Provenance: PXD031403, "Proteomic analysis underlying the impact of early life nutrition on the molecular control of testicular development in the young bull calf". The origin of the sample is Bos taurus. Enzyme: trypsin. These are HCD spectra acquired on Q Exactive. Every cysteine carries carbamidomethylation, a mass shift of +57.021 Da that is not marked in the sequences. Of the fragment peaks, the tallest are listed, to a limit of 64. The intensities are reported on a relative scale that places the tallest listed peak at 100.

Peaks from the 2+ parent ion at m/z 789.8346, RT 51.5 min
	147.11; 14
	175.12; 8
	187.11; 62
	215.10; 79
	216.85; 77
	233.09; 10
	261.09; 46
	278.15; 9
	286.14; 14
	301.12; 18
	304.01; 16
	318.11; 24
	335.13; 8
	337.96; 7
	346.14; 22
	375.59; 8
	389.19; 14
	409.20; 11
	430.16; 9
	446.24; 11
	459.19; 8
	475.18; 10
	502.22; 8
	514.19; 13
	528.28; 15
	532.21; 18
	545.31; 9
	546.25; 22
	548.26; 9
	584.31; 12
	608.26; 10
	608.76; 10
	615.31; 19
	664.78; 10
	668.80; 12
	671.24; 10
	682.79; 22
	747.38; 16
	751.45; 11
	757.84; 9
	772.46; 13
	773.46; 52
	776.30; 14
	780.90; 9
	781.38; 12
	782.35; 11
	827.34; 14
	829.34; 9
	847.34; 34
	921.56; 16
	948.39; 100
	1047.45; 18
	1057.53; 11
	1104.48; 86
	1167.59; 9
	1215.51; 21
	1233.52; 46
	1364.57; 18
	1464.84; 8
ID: DVMEGVTADDHMMK [secure]
Modifications: none
Chemical formula: C63H103N17O24S3
Calculated mass: 1577.6524 Da
Mass error: +1.4 ppm
Matched intensity: 60%
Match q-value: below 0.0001
Precursor neutral mass: 1577.655 Da
Order not shown by the fragments: D1-V2
Peak annotations:
ion	m/z
y8	948.39
y10	1104.48
b2	215.10
a2	187.11
y11	1233.52
int(ME)	261.09
y7	847.34
int(MEG)	318.11
y4	546.25
y12++	682.79
b3	346.14
y11-H2O	1215.51
y9	1047.45
b5	532.21
y12	1364.57
y1	147.11
int(EGV)	286.14
y6	776.30
b5-H2O	514.19
y3	409.20
int(ME-CO)	233.09
y11-H2O++	608.26
b4	475.18
y2	278.15
y7-H2O	829.34